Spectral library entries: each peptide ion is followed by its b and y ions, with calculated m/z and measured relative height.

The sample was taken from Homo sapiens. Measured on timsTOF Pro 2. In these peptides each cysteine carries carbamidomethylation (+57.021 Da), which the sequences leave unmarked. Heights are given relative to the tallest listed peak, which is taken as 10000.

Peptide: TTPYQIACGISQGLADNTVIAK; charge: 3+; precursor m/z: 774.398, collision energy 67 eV
m/z 203.1026, Int. 4465 <b2>
m/z 218.1499, Int. 5244 <y2>
m/z 300.1554, Int. 4661 <b3>
m/z 331.2340, Int. 8545 <y3>
m/z 430.3024, Int. 9224 <y4>
m/z 531.3501, Int. 5049 <y5>
m/z 591.2773, Int. 4563 <b5>
m/z 645.3930, Int. 4370 <y6>
m/z 704.3614, Int. 4563 <b6>
m/z 760.4199, Int. 5244 <y7>
m/z 775.3985, Int. 4272 <b7>
m/z 831.4570, Int. 7573 <y8>
m/z 935.4291, Int. 874 <b8>
m/z 944.5411, Int. 7866 <y9>
m/z 992.4506, Int. 6406 <b9>
m/z 1001.5626, Int. 4951 <y10>
m/z 1011.5198, Int. 2136 <y19^2>
m/z 1129.6212, Int. 3689 <y11>
m/z 1216.6532, Int. 10000 <y12>
m/z 1386.7587, Int. 2039 <y14>
m/z 1546.7894, Int. 874 <y15>
m/z 1617.8265, Int. 2039 <y16>

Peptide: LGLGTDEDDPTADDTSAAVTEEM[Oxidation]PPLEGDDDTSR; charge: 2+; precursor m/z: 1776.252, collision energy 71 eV
m/z 171.1128, Int. 1571 <b2>
m/z 175.1190, Int. 10000 <y1>
m/z 284.1969, Int. 227 <b3>
m/z 341.2183, Int. 1519 <b4>
m/z 363.1987, Int. 2356 <y3>
m/z 478.2256, Int. 1239 <y4>
m/z 557.2930, Int. 698 <b6>
m/z 593.2526, Int. 2532 <y5>
m/z 686.3356, Int. 628 <b7>
m/z 708.2795, Int. 175 <y6>
m/z 765.3010, Int. 2654 <y7>
m/z 801.3625, Int. 942 <b8>
m/z 894.3436, Int. 2861 <y8>
m/z 916.3894, Int. 1169 <b9>
m/z 1007.4276, Int. 855 <y9>
m/z 1013.4422, Int. 837 <b10>
m/z 1104.4803, Int. 2898 <y10>
m/z 1114.4899, Int. 733 <b11>
m/z 1185.5270, Int. 960 <b12>
m/z 1201.5331, Int. 7017 <y11>
m/z 1300.5540, Int. 471 <b13>
m/z 1348.5685, Int. 157 <y12>
m/z 1415.5809, Int. 646 <b14>
m/z 1477.6111, Int. 768 <y13>
m/z 1516.6285, Int. 384 <b15>
m/z 1606.6537, Int. 698 <y14>
m/z 1674.6978, Int. 1135 <b17>
m/z 1745.7349, Int. 715 <b18>
m/z 1806.7698, Int. 157 <y16>
m/z 1844.8032, Int. 332 <b19>
m/z 1877.8069, Int. 1082 <y17>

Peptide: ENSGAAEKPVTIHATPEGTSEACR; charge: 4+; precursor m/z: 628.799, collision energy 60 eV
m/z 335.1496, Int. 9155 <y2>
m/z 394.1827, Int. 7593 <b8^2>
m/z 406.1867, Int. 5664 <y3>
m/z 455.1902, Int. 10000 <y8^2>
m/z 459.1834, Int. 8916 <b5>
m/z 535.2293, Int. 7109 <y4>
m/z 599.3091, Int. 6025 <b12^2>
m/z 622.2614, Int. 7109 <y5>
m/z 780.3305, Int. 5181 <y7>
m/z 787.3581, Int. 6265 <b8>
m/z 895.4394, Int. 4216 <b18^2>
m/z 1006.4258, Int. 6025 <y9>
m/z 1315.5696, Int. 2410 <y12>
m/z 1529.7013, Int. 2169 <y14>

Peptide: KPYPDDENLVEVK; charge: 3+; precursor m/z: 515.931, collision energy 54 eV
m/z 226.1550, Int. 5327 <b2>
m/z 246.1812, Int. 4890 <y2>
m/z 375.2238, Int. 10000 <y3>
m/z 389.2183, Int. 4021 <b3>
m/z 474.2922, Int. 8262 <y4>
m/z 587.3763, Int. 6089 <y5>
m/z 601.2980, Int. 4783 <b5>
m/z 701.4192, Int. 5654 <y6>
m/z 716.3250, Int. 4131 <b6>
m/z 959.4105, Int. 2827 <b8>

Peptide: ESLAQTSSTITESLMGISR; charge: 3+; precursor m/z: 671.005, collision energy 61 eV
m/z 175.1190, Int. 4121 <y1>
m/z 217.0819, Int. 992 <b2>
m/z 262.1510, Int. 4656 <y2>
m/z 330.1660, Int. 5952 <b3>
m/z 375.2350, Int. 6948 <y3>
m/z 401.2031, Int. 4734 <b4>
m/z 432.2565, Int. 9390 <y4>
m/z 497.2553, Int. 3435 <y9^2>
m/z 529.2617, Int. 6030 <b5>
m/z 563.2970, Int. 10000 <y5>
m/z 630.3093, Int. 3589 <b6>
m/z 676.3810, Int. 5879 <y6>
m/z 717.3414, Int. 3740 <b7>
m/z 741.8771, Int. 3435 <y14^2>
m/z 763.4131, Int. 1680 <y7>
m/z 892.4557, Int. 4580 <y8>
m/z 905.4211, Int. 5342 <b9>
m/z 993.5034, Int. 5571 <y9>
m/z 1106.5874, Int. 1680 <y10>
m/z 1207.6351, Int. 4351 <y11>
m/z 1482.7468, Int. 7100 <y14>

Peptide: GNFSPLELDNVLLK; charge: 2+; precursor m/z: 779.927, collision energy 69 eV
m/z 172.0717, Int. 4722 <b2>
m/z 260.1969, Int. 4131 <y2>
m/z 319.1401, Int. 3958 <b3>
m/z 373.2809, Int. 3230 <y3>
m/z 406.1721, Int. 5347 <b4>
m/z 472.3493, Int. 2084 <y4>
m/z 503.2249, Int. 833 <b5>
m/z 586.3923, Int. 2014 <y5>
m/z 701.4192, Int. 4932 <y6>
m/z 745.3515, Int. 1493 <b7>
m/z 814.5033, Int. 4409 <y7>
m/z 858.4356, Int. 1354 <b8>
m/z 943.5459, Int. 5000 <y8>
m/z 1056.6299, Int. 2257 <y9>
m/z 1153.6827, Int. 10000 <y10>
m/z 1186.5739, Int. 1215 <b11>
m/z 1240.7147, Int. 2673 <y11>
m/z 1387.7832, Int. 1250 <y12>

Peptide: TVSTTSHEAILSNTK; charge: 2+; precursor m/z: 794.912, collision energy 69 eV
m/z 362.2034, Int. 7090 <y3>
m/z 449.2354, Int. 8735 <y4>
m/z 562.3195, Int. 5698 <y5>
m/z 746.4407, Int. 8862 <y7>
m/z 843.3843, Int. 6074 <b8>
m/z 875.4833, Int. 7217 <y8>
m/z 914.4214, Int. 10000 <b9>
m/z 1027.5055, Int. 9746 <b10>
m/z 1099.5742, Int. 4937 <y10>
m/z 1341.6644, Int. 1140 <b13>
m/z 1388.7017, Int. 3164 <y13>

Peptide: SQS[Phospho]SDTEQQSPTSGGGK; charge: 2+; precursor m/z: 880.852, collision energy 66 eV
m/z 204.1343, Int. 4353 <y2>
m/z 216.0979, Int. 4536 <b2>
m/z 261.1557, Int. 4121 <y3>
m/z 318.1772, Int. 4028 <y4>
m/z 405.2092, Int. 4214 <y5>
m/z 506.2569, Int. 3982 <y6>
m/z 585.1552, Int. 3240 <b5>
m/z 603.3097, Int. 10000 <y7>
m/z 686.2029, Int. 555 <b6>
m/z 690.3417, Int. 2686 <y8>
m/z 815.2455, Int. 1436 <b7>
m/z 818.4003, Int. 2778 <y9>
m/z 943.3041, Int. 926 <b8>
m/z 946.4589, Int. 3103 <y10>
m/z 1071.3627, Int. 1573 <b9>
m/z 1075.5015, Int. 1111 <y11>
m/z 1158.3947, Int. 1573 <b10>
m/z 1176.5491, Int. 1528 <y12>
m/z 1291.5760, Int. 972 <y13>
m/z 1500.5486, Int. 2222 <b14>
m/z 1545.6064, Int. 463 <y15>

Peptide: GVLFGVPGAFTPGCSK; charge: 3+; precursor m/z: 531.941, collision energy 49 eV
m/z 234.1448, Int. 4133 <y2>
m/z 274.6285, Int. 6602 <y5^2>
m/z 325.1523, Int. 6001 <y6^2>
m/z 394.1755, Int. 10000 <y3>
m/z 451.1969, Int. 8398 <y4>
m/z 474.2711, Int. 5732 <b5>
m/z 548.2497, Int. 5400 <y5>
m/z 649.2974, Int. 1666 <y6>
m/z 796.3658, Int. 3132 <y7>
m/z 867.4029, Int. 1533 <y8>
m/z 924.4244, Int. 1267 <y9>
m/z 1021.4772, Int. 2000 <y10>

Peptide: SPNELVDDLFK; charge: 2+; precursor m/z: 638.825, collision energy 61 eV
m/z 185.0921, Int. 2903 <b2>
m/z 294.1812, Int. 7075 <y2>
m/z 299.1350, Int. 1866 <b3>
m/z 407.2653, Int. 4170 <y3>
m/z 428.1776, Int. 5322 <b4>
m/z 522.2922, Int. 4241 <y4>
m/z 541.2617, Int. 1636 <b5>
m/z 637.3192, Int. 10000 <y5>
m/z 640.3301, Int. 1498 <b6>
m/z 736.3876, Int. 4102 <y6>
m/z 755.3570, Int. 2603 <b7>
m/z 849.4716, Int. 9126 <y7>
m/z 870.3840, Int. 1337 <b8>
m/z 978.5142, Int. 2142 <y8>
m/z 1092.5571, Int. 4678 <y9>